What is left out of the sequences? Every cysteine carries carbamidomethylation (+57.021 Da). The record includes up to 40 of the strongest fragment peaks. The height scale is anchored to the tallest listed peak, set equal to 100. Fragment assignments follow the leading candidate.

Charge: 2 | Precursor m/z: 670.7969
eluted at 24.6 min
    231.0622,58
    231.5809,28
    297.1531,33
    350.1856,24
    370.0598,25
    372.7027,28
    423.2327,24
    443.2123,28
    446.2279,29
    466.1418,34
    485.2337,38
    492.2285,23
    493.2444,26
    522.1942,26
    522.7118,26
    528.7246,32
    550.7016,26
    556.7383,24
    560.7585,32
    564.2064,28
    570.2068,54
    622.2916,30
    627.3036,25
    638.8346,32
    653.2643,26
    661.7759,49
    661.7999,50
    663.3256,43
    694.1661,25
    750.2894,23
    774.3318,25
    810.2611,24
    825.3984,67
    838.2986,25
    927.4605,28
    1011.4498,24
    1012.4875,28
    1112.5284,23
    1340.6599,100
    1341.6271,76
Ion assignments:
b2	231.0622
y4	492.2285
precursor-H2O²⁺	661.7999
b7	750.2894
y7	825.3984
y9	1011.4498
Candidates, best first:
- DDVDAYAVESQ[Deamidated]K	60%
Measured neutral mass: 1339.579 Da

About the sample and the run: Taxon: Caulobacter vibrioides NA1000. Sample details: strain: NA1000; material: whole cells. Protease for the digest: trypsin. The mass spectrometer was timsTOF Pro.